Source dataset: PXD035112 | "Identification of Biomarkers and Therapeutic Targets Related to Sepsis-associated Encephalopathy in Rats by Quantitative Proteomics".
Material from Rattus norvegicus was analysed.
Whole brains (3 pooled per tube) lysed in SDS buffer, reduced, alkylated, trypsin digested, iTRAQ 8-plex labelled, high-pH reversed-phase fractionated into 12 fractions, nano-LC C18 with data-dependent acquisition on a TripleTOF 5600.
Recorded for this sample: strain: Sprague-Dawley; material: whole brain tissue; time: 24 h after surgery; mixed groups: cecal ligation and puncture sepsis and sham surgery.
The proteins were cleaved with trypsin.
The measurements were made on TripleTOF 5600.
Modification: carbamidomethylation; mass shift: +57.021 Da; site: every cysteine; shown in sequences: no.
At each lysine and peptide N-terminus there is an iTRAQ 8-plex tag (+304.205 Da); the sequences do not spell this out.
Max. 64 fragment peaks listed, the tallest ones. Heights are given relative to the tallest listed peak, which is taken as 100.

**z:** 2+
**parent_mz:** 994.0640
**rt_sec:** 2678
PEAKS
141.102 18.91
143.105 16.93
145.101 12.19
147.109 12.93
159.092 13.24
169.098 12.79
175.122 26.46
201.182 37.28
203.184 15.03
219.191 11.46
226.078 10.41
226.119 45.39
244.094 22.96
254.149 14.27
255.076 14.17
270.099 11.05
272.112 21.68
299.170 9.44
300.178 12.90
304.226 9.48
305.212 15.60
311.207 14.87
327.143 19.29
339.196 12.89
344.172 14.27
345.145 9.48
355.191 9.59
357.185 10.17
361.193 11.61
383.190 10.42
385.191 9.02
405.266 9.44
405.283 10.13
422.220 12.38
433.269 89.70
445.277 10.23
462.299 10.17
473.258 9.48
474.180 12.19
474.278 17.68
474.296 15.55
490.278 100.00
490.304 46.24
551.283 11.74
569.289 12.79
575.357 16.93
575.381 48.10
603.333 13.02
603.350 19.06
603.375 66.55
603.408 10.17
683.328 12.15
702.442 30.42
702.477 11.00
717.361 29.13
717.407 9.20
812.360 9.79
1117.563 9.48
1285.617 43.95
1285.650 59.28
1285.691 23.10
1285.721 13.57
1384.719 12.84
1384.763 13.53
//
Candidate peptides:
1. QGIVPAGLTENELWR - secure
PTMs: only the fixed ones; Formula: C82[13C]7H143N24[15N]O26; Calculated monoisotopic mass: 1986.0841 Da; Cleavages seen: 9 of 14; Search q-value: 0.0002; Organism: Rattus norvegicus; Precursor neutral mass: 1986.113 Da; Residues the ladder does not order: G2-I3, P5-A6, G7-E10
Assignments:
y1+ 175.12
y2+ 361.19
y3+ 474.28
y4+ 603.33
y5+ 717.36
y9+ 1117.56
y11+ 1285.65
y12+ 1384.72
b1+ 433.27
b3+ 603.38
b4+ 702.44
b11+ 1384.76
y2-NH3+ 344.17
b2-NH3+ 473.26
a1+ 405.28
a2+ 462.30
a3+ 575.38
internal PAG 226.12
internal TENE 474.18
internal PAGLTE 569.29
imm(W) 159.09
whole tag 305.21